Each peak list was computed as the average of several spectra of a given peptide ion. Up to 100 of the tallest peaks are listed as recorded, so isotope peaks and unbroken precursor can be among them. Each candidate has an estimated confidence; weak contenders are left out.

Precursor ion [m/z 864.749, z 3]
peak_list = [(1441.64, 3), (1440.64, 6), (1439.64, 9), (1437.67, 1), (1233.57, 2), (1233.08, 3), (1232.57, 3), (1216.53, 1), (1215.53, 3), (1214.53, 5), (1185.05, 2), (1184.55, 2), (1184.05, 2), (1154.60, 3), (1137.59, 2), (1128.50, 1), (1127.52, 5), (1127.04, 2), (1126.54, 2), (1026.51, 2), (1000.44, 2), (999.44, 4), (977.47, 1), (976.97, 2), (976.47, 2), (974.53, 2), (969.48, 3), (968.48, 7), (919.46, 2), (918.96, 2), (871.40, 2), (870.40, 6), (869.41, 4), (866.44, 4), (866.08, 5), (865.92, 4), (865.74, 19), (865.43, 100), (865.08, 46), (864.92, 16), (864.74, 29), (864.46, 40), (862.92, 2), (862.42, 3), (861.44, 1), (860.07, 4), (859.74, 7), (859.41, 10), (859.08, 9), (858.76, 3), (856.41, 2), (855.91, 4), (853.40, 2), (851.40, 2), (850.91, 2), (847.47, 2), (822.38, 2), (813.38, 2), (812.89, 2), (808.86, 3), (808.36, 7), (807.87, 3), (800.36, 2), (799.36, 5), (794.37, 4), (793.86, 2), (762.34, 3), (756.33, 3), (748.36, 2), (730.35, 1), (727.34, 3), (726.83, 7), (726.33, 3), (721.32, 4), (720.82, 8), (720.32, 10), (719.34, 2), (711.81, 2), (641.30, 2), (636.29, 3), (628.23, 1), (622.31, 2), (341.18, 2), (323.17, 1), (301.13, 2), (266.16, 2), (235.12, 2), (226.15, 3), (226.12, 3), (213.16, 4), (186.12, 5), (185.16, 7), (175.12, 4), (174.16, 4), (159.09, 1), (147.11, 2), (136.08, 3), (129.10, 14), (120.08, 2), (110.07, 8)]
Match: KPDNWDIVGKPQSQEAYGC[Carbamidomethyl]MLR 0.99
Modifications: carbamidomethylation on C19 | Bond coverage: 15 of 21
Assignments:
  136.08 Imm-Y
  159.09 Imm-W
  175.12 y(1)
  185.16 int IV-CO
  186.12 int GK
  213.16 int IV
  226.12 int PQ
  226.15 b(2)
  301.13 int NW
  323.17 b(3)-H2O
  341.18 b(3)
  628.23 int PDNWD
  636.29 y(5)
  641.30 b(5)
  711.81 y(12)-NH3^2
  720.32 y(12)^2
  720.82 y(12)^2 13C
  721.32 y(12)^2 13C2
  756.33 b(6)
  799.36 y(6)
  800.36 y(6) 13C
  812.89 y(14)^2
  813.38 y(14)^2 13C
  858.76 p-H2O^3
  859.08 p-NH3^3
  859.41 p-NH3^3 13C
  859.74 p-NH3^3 13C2
  860.07 p-NH3^3 13C3
  862.42 y(15)^2
  862.92 y(15)^2 13C
  864.74 p^3
  865.08 p^3 13C
  869.41 b(7)
  870.40 y(7)
  871.40 y(7) 13C
  918.96 y(16)^2
  919.46 y(16)^2 13C
  968.48 b(8)
  969.48 b(8) 13C
  976.47 y(17)^2
  976.97 y(17)^2 13C
  977.47 y(17)^2 13C2
  999.44 y(8)
  1000.44 y(8) 13C
  1126.54 y(19)^2
  1127.04 y(19)^2 13C
  1127.52 y(9)
  1128.50 y(9) 13C
  1184.05 y(20)^2
  1184.55 y(20)^2 13C
  1185.05 y(20)^2 13C2
  1214.53 y(10)
  1215.53 y(10) 13C
  1216.53 y(10) 13C2
  1232.57 y(21)^2
  1233.08 y(21)^2 13C
  1233.57 y(21)^2 13C2
  1439.64 y(12)
  1440.64 y(12) 13C
  1441.64 y(12) 13C2

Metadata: Sample organism: Escherichia coli. Fragment ions were generated by HCD.